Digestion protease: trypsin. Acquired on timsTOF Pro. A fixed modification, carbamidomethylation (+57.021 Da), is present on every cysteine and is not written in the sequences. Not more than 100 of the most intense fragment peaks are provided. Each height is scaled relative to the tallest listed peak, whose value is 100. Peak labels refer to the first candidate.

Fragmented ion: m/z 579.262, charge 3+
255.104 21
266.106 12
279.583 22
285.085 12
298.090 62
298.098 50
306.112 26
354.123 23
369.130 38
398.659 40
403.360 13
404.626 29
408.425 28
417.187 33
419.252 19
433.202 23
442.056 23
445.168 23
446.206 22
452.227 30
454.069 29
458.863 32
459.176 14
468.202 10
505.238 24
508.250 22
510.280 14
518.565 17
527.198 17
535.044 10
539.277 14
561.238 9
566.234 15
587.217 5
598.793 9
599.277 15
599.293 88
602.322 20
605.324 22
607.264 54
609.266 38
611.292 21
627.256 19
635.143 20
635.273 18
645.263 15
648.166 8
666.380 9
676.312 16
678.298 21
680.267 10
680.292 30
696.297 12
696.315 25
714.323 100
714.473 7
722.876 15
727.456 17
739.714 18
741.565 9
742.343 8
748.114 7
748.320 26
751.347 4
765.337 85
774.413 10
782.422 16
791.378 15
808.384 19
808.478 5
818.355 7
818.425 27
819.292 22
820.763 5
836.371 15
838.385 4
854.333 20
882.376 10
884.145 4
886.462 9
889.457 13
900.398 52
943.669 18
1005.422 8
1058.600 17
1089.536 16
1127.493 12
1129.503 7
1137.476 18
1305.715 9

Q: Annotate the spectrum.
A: 452.227 [y3], 468.202 [internal VCHA], 599.293 [y4], 607.264 [b5], 678.298 [b6], 696.315 [y5-H2O], 714.323 [y5], 765.337 [b7], 818.355 [b8-H2O], 836.371 [b8], 900.398 [y6], 1005.422 [b9-NH3], 1129.503 [y9], 1137.476 [b10]

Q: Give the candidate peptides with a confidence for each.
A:
* [Gln->pyro-Glu]-QVVCHASAWDFYNR (99%)

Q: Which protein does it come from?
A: Angiotensin-converting enzyme (AOXY_G20440, A0AAD8G069, Acipenser oxyrinchus), residues 938 to 951; it is shared, with other genes numbering 1.

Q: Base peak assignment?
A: The peak at m/z 714.323 belongs to y5, i.e. the last 5 residues (DFYNR), charge 1+.